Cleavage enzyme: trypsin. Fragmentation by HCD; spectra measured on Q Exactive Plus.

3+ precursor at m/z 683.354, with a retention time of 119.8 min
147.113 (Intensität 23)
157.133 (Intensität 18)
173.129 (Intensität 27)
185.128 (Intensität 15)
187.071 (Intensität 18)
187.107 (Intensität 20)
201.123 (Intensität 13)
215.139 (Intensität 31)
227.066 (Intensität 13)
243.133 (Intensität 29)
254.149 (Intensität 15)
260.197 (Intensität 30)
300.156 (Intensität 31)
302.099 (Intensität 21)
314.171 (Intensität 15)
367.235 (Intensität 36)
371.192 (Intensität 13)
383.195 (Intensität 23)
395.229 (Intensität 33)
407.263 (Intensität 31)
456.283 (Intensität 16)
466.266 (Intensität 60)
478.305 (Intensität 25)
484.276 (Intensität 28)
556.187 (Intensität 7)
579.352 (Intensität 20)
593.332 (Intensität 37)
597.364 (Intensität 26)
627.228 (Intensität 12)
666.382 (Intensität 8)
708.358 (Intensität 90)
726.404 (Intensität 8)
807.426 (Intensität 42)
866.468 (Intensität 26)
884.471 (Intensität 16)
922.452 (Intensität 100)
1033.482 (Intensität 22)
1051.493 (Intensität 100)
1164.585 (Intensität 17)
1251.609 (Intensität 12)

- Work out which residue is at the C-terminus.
  Residue: lysine (K).

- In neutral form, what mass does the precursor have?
  2047.040 Da, found by subtracting 1.00728 from the m/z and multiplying the difference by 3.

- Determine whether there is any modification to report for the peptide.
  Nope.

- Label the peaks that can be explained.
  y1 147.113
y2 260.197
y3 407.263
y4 478.305
y5 593.332
y6 708.358
y7 807.426
y8 922.452
y9 1051.493
y10 1164.585
y11 1251.609
b2 187.071
b3 300.156
b5 484.276
b6 597.364
b7 726.404
b9 884.471
y9-H2O 1033.482
b4-H2O 395.229
b5-H2O 466.266
b6-H2O 579.352
b9-H2O 866.468
a5 456.283
internal LA-CO 157.133
internal SI-CO 173.129
internal LA 185.128
internal SI 201.123
internal LE-CO 215.139
internal LE 243.133
internal DDA 302.099
internal ALE 314.171

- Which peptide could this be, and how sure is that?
  EGLLALEASIEDVDDAFLK, probability 0.99

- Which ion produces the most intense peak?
  At m/z 922.452 the ion is y8, which denotes the last 8 residues (DVDDAFLK), charge 1+.

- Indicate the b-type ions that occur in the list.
  b2, b3, b5, b6, b7 and b9.